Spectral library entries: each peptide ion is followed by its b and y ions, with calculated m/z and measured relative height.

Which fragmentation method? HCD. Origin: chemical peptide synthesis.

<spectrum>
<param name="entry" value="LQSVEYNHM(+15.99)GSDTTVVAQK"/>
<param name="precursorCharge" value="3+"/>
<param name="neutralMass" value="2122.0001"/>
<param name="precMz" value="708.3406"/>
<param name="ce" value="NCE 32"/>
<x>147.113 242.150 275.171 329.182 346.208 428.250 445.277 544.345 645.311 702.333 746.441 783.865 839.872 848.386 861.468 897.920 941.436 948.500 1005.521 1152.557 1289.615 1403.658</x>
<i>190 849 210 190 569 40 380 90 180 180 130 220 130 300 60 170 999 60 320 150 70 50</i>
<label>"y1" "b2" "y2" "b3" "y3" "b4" "y4" "y5" "y12^2" "y13^2" "y7" "y14^2" "b15^2" "y15^2" "y8" "y16^2" "y17^2" "y9" "y10" "y11" "y12" "y13"</label>
</spectrum>

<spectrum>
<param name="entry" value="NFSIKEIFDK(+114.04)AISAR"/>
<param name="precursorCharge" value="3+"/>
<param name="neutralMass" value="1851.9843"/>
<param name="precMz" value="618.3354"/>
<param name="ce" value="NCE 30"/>
<x>175.119 246.156 262.119 333.188 349.151 380.227 437.741 446.272 462.235 511.275 517.309 567.817 632.338 668.848 696.386 704.367 719.372 752.928 759.447 796.444 832.456 869.978 874.474 979.525 1021.543 1094.552 1134.627 1263.669</x>
<i>80 70 360 549 90 220 140 579 20 120 749 30 30 20 430 30 100 190 200 999 170 130 230 70 160 80 80 90</i>
<label>"y1" "y2" "b2" "y3" "b3" "y6^2" "y7^2" "y4" "b4" "y8^2" "y5" "y9^2" "y10^2" "b10^2" "y11^2" "b11^2" "b6" "y12^2" "y6" "y13^2" "b7" "y14^2" "y7" "b8" "y8" "b9" "y9" "y10"</label>
</spectrum>

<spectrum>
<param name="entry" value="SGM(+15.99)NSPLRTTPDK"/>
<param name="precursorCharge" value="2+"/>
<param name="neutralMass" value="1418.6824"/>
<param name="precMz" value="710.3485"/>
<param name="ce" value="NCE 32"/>
<x>147.113 262.140 292.096 359.193 406.139 460.240 493.171 561.288 638.322 666.832 717.389 859.409 927.526 960.457 1014.558 1061.504 1128.601 1273.584</x>
<i>281 125 125 999 62 62 125 62 94 62 94 62 593 62 219 531 187 125</i>
<label>"y1" "y2" "b3" "y3" "b4" "y4" "b5" "y5" "y11^2" "y12^2" "y6" "b8" "y8" "b9" "y9" "b10" "y10" "b12"</label>
</spectrum>

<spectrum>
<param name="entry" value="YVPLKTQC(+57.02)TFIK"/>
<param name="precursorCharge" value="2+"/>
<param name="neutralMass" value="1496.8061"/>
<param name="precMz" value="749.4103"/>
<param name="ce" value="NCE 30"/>
<x>147.113 260.197 263.139 360.192 407.265 513.276 569.818 618.344 667.879 796.402 897.450 1025.545 1138.629 1235.682</x>
<i>60 30 80 20 20 130 40 999 40 40 170 120 30 210</i>
<label>"y1" "y2" "b2" "b3" "y3" "y8^2" "y9^2" "y10^2" "y11^2" "y6" "y7" "y8" "y9" "y10"</label>
</spectrum>

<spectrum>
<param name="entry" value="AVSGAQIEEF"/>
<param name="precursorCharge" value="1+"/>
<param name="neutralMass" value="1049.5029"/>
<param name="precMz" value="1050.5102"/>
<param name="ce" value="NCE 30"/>
<x>166.086 171.113 258.145 295.129 315.166 386.203 514.262 537.255 627.346 756.389</x>
<i>134 122 146 73 256 646 999 85 512 134</i>
<label>"y1" "b2" "b3" "y2" "b4" "b5" "b6" "y4" "b7" "b8"</label>
</spectrum>

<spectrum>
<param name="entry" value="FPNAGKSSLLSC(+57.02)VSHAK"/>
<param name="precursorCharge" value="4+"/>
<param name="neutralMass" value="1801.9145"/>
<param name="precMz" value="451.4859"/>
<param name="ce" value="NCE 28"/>
<x>147.113 178.108 218.150 221.624 245.128 271.158 308.166 351.174 351.682 355.209 359.171 394.690 395.198 430.208 442.241 451.740 458.578 482.257 507.774 508.282 520.272 541.309 551.290 551.798 552.623 594.806 615.325 631.814 658.853 687.364 701.340 722.882 779.904 788.372 789.389 901.456 902.473 1015.557 1102.589 1188.604</x>
<i>170 10 200 60 140 20 10 160 80 260 20 390 180 30 999 729 30 70 60 130 170 589 100 100 849 120 90 20 20 140 500 220 230 909 410 200 190 20 20 30</i>
<label>"y1" "y3^2" "y2" "y4^2" "b2" "y5^2" "b6^2" "y6^2" "b7^2" "y3" "b3" "y7^2" "b8^2" "b4" "y4" "b9^2" "y13^3" "y14^3" "y9^2" "b10^2" "y15^3" "y5" "y10^2" "b11^2" "y16^3" "y11^2" "b6" "b12^2" "y12^2" "y13^2" "y6" "y14^2" "y15^2" "y7" "b8" "y8" "b9" "b10" "b11" "y11"</label>
</spectrum>

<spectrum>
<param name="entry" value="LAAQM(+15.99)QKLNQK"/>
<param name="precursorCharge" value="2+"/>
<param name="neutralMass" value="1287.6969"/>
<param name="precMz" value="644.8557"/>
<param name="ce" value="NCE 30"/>
<x>147.113 185.128 256.166 275.171 384.224 389.214 502.298 517.277 552.795 588.314 630.393 758.452 787.413 900.497 905.487 1014.540 1033.546 1104.583</x>
<i>275 425 100 50 75 375 200 225 999 450 75 75 75 100 275 200 50 175</i>
<label>"y1" "b2" "b3" "y2" "b4" "y3" "y4" "y8^2" "y9^2" "y10^2" "y5" "y6" "b7" "b8" "y7" "b9" "y8" "y9"</label>
</spectrum>

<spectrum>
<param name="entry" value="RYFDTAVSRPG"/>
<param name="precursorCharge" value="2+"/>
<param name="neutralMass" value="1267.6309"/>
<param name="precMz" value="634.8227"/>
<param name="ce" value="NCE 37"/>
<x>173.092 320.172 329.193 416.225 467.240 515.294 548.780 582.267 586.331 597.307 683.315 687.378 754.352 802.405 853.420 940.452 949.474 1112.537</x>
<i>749 50 30 50 50 170 579 829 100 60 140 999 380 200 270 220 290 350</i>
<label>"y2" "b2" "y3" "y4" "b3" "y5" "b9^2" "b4" "y6" "b10^2" "b5" "y7" "b6" "y8" "b7" "b8" "y9" "y10"</label>
</spectrum>

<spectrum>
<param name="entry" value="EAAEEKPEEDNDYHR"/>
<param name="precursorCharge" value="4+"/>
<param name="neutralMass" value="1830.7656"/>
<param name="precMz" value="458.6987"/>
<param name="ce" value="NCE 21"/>
<x>175.119 201.087 238.124 312.178 352.659 392.164 410.173 434.862 474.694 475.241 477.876 520.890 530.209 544.569 568.248 587.742 590.268 651.789 704.311 716.310 780.832 819.338</x>
<i>30 220 150 50 80 150 50 320 70 40 639 480 40 999 60 360 40 30 20 40 20 10</i>
<label>"y1" "b2" "y3^2" "y2" "y5^2" "y9^3" "y6^2" "y10^3" "y7^2" "y3" "y11^3" "y12^3" "b5" "y13^3" "y14^3" "y9^2" "y4" "y10^2" "y5" "y11^2" "y12^2" "y6"</label>
</spectrum>

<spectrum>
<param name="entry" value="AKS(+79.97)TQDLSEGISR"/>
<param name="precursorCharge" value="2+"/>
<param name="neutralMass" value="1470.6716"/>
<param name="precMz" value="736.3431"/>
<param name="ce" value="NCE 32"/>
<x>175.119 200.139 262.151 367.138 375.235 432.257 561.299 648.331 700.825 711.271 761.415 824.355 876.442 1004.501 1040.430 1097.451 1105.548 1272.547</x>
<i>90 999 150 30 30 310 130 509 70 60 539 20 480 330 10 10 699 180</i>
<label>"y1" "b2" "y2" "b3" "y3" "y4" "y5" "y6" "y12^2" "b6" "y7" "b7" "y8" "y9" "b9" "b10" "y10" "y11"</label>
</spectrum>

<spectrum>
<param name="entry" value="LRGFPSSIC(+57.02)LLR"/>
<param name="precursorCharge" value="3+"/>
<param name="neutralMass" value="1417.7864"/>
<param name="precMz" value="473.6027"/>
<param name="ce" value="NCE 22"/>
<x>175.119 281.163 286.171 288.203 329.687 337.705 373.203 381.221 401.287 429.745 473.263 474.282 509.761 561.318 658.367 674.402 745.399 761.434 848.466 858.483 1018.514</x>
<i>50 170 90 90 50 120 70 40 230 50 260 290 30 999 100 170 410 140 40 110 10</i>
<label>"y1" "y4^2" "b5^2" "y2" "b6^2" "y5^2" "b7^2" "y6^2" "y3" "b8^2" "y8^2" "b4" "b9^2" "y4" "b6" "y5" "b7" "y6" "y7" "b8" "b9"</label>
</spectrum>